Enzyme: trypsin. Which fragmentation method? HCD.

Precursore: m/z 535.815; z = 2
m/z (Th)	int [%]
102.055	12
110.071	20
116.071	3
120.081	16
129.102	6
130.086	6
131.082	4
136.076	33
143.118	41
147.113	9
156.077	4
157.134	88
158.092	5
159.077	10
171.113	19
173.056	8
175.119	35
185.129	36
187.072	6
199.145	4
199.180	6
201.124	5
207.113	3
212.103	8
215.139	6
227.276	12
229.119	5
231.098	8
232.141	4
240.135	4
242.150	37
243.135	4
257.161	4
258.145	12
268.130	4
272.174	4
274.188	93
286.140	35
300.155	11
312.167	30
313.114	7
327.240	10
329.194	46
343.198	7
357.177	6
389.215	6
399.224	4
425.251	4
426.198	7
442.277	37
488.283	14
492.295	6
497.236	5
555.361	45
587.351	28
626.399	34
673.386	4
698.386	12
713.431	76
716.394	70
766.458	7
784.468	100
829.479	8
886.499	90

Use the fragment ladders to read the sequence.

The neutral mass is 1069.615 Da for the 2+ precursor at m/z 535.815.

y ladder, starting at 19.018 for water plus a proton, read from the C-terminus:
y1 175.119: +156.101 = R
y2 274.188: +99.069 = V
y3 389.215: +115.027 = D
y4 488.283: +99.068 = V
y5 587.351: +99.068 = V
y6 716.394: +129.043 = E
y7 829.479: +113.085 = L/I
y8 886.499: +57.020 = G
Remainder from the last y ion to MH+: 184.12 = maybe A + L/I; order not shown

b ions read from the N-terminal end; the starting point is a proton (1.007):
b2 185.129: +184.122 = maybe A + L/I; order not shown
b3 242.150: +57.021 = G

Result: <184.122>GLEVVDVR, incomplete where a mass is shown. Each L may be isoleucine.

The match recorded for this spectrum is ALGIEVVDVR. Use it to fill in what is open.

184.122 Da is AL, whose residues add up to 184.121.
The whole peptide comes to 1069.613 Da, against 1069.615 measured.

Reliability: 99%
Fragment assignments: 102.055 (imm(E)); 143.118 (internal LG-28); 157.134 (a2); 158.092 (y1-17); 171.113 (internal LG); 175.119 (y1); 185.129 (b2); 199.145 (internal VV); 201.124 (internal EV-28); 215.139 (internal IE-28); 229.119 (internal EV); 242.150 (b3); 243.135 (internal IE); 257.161 (y2-17); 274.188 (y2); 300.155 (internal GIE); 389.215 (y3); 399.224 (internal GIEV); 488.283 (y4); 587.351 (y5); 698.386 (y6-18); 716.394 (y6); 829.479 (y7); 886.499 (y8)